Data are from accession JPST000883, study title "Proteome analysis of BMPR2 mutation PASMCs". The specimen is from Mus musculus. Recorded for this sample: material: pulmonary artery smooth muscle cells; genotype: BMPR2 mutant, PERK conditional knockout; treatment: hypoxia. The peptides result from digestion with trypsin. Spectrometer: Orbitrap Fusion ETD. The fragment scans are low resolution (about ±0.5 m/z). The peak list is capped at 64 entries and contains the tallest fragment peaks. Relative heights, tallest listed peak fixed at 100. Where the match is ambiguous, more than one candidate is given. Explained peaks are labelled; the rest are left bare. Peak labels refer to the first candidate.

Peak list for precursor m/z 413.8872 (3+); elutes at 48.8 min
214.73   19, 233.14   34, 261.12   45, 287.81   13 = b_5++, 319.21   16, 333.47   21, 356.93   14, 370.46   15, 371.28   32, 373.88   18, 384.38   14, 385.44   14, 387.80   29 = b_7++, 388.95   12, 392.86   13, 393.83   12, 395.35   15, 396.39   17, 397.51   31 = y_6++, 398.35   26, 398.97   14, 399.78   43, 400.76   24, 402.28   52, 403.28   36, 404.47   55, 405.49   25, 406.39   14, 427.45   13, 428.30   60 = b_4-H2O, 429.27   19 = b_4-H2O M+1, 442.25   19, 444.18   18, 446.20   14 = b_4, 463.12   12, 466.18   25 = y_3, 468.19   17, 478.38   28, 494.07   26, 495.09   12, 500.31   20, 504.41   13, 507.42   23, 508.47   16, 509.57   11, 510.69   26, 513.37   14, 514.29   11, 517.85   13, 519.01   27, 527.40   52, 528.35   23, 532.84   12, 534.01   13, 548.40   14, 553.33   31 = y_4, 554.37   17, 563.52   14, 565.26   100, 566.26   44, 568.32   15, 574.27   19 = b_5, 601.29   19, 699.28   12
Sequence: GQFLQLSQYR
Conf.: 0.95
Modifications: none | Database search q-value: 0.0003 | Protein: GDH/6PGL endoplasmic bifunctional protein (H6pd, Q8CFX1) | Protein positions: 97-106 | Order taken from the database: G1-L4, Q8-R10